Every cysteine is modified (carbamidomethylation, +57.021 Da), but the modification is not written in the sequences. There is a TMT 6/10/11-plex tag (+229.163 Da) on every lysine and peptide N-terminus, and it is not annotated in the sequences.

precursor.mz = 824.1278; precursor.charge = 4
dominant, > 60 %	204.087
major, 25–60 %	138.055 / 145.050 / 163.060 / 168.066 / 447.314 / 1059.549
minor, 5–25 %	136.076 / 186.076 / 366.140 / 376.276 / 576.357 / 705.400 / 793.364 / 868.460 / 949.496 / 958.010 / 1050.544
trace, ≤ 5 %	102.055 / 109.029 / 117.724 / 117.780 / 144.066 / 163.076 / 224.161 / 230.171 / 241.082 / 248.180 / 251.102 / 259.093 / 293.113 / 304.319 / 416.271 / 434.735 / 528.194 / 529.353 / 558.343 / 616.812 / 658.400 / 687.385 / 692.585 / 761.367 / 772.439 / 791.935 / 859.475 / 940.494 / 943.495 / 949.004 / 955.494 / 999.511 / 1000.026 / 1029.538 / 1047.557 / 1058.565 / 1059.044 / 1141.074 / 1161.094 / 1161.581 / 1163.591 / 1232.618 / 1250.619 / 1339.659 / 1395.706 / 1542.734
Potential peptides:
* SVLEN[+1378.4757]STSYEEAK, probability 0.90
Mods: an N-glycan of composition HexNAc2Hex6 on N5
Chemical formula: C129[13C]8H223N19[15N]2O70
Intensity explained: 77%
From protein: Acid ceramidase (Asah1, Q6P7S1)
Residues: 254-266
Protein's organism: Rattus norvegicus
Neutral mass: 3292.482 Da
Order taken from the database: S1-V2
What each peak is: y1 376.276, y2 447.314, y2^2+ 224.161, y3 576.357, y4 705.400, y5 868.460, y5^2+ 434.735, y6 955.494, b2 416.271, b3 529.353, b4 658.400, b5 772.439, b6 859.475, b8 1047.557, b10 1339.659, y3-H2O 558.343, y4-H2O 687.385, b7-NH3 943.495, b8-H2O 1029.538, HexNAc fragment oxonium 138.055, HexNAc fragment oxonium 144.066, HexNAc-2H2O oxonium 168.066, HexNAc-H2O oxonium 186.076, HexNAc oxonium 204.087, HexHexNAc oxonium 366.140, Hex2HexNAc oxonium 528.194, Y0^2+ 958.010, Y1^2+ 1059.549, Y2^2+ 1161.094, internal EE-H2O 241.082, internal SY 251.102, internal EE 259.093, internal YE 293.113, immonium E 102.055, immonium Y 136.076, tag ion 230.171

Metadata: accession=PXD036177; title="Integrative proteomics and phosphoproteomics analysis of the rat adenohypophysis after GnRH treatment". Sample source (organism): Rattus norvegicus. Sample conditions: material: adenohypophysis; multiplexed conditions: negative control and GnRH (gonadorelin) treated. Digestion enzyme: trypsin. Fragment spectra were generated by HCD and measured on Q Exactive HF.